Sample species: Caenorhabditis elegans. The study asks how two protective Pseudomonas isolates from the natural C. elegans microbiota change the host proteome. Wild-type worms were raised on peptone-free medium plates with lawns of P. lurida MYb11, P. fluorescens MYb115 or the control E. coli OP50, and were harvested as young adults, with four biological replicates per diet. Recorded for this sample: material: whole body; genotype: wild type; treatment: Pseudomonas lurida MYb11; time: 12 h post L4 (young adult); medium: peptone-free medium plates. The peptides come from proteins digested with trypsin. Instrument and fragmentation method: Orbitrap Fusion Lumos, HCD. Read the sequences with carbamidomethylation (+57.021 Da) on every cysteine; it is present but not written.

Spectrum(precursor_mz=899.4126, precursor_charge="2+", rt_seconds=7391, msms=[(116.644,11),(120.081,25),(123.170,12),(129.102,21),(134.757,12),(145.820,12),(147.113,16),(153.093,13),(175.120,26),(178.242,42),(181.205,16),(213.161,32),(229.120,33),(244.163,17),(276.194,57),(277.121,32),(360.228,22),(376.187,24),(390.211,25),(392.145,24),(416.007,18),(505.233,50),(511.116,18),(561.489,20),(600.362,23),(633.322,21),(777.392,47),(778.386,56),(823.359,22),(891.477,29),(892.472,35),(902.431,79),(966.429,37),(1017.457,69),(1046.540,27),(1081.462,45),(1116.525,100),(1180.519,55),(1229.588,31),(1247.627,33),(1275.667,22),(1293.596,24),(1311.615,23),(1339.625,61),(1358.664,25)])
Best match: LDFEIVDGM(ox)ESEIER
ID confidence: 99%
Mods: oxidation on M9
Formula: C76H120N18O30S
Theoretical neutral mass: 1796.8138 Da
Backbone bonds with an ion: 8 of 14
From protein: Choline/carnitine acyltransferase domain-containing protein (cpt-5, G5EG54)
Residues: 489-503
Organism: Caenorhabditis elegans
Measured neutral mass: 1796.811 Da
Order not shown by the fragments: L1-D2, G8-E10, S11-E14
Assignments: 120.08 [immonium F], 175.12 [y(1)], 229.12 [b(2)], 376.19 [b(3)], 392.15 [DFE internal], 505.23 [b(4)], 633.32 [y(5)], 902.43 [y(8)-CH4SO], 966.43 [y(8)], 1017.46 [y(9)-CH4SO], 1081.46 [y(9)], 1116.53 [y(10)-CH4SO], 1180.52 [y(10)], 1293.60 [y(11)]